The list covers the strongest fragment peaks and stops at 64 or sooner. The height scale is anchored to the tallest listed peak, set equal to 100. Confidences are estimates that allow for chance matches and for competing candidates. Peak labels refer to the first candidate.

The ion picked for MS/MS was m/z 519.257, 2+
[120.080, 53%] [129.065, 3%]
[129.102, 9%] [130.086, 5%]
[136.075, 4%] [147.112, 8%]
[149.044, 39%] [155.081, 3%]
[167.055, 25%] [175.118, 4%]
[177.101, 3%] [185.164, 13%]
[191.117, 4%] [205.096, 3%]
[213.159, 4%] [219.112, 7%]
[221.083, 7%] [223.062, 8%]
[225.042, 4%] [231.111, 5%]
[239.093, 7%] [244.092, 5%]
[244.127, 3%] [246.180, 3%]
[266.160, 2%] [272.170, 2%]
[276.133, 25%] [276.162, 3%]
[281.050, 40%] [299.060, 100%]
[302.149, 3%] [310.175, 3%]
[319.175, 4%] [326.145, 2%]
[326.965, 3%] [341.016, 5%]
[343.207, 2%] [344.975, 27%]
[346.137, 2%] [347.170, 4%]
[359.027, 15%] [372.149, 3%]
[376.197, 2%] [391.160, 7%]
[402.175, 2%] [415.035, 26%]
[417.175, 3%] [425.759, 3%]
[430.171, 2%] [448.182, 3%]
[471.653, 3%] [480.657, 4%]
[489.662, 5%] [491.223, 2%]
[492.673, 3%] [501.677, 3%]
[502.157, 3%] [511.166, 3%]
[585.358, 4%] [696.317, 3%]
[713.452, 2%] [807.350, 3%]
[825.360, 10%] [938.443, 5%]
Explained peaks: 129.102 -> y1-H2O; 130.086 -> y1-NH3; 136.075 -> imm(Y); 147.112 -> y1; 185.164 -> a2; 213.159 -> b2; 310.175 -> y2; 696.317 -> y5; 807.350 -> y6-H2O; 825.360 -> y6; 938.443 -> y7
Putative peptide: VLEQEEYK
Posterior probability: 80%
Other contenders: none of these (20%)
Precursor neutral mass: 1036.499 Da

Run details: The specimen is from Mus musculus. The study examines how pancreatic cancer-induced cachexia changes the active kinome of skeletal muscle. Mice received orthotopic pancreatic cancer cells or a sham surgery. Quadriceps muscle was collected when tumour-bearing mice showed cachexia and was profiled by kinase inhibitor bead enrichment and LC-MS/MS. Experimental condition: strain: C57BL/6J; material: quadriceps muscle; extract: multiplexed kinase inhibitor bead enrichment. The enzyme used for digestion was trypsin. The fragmentation method was HCD, and the measurements were made on Q Exactive HF.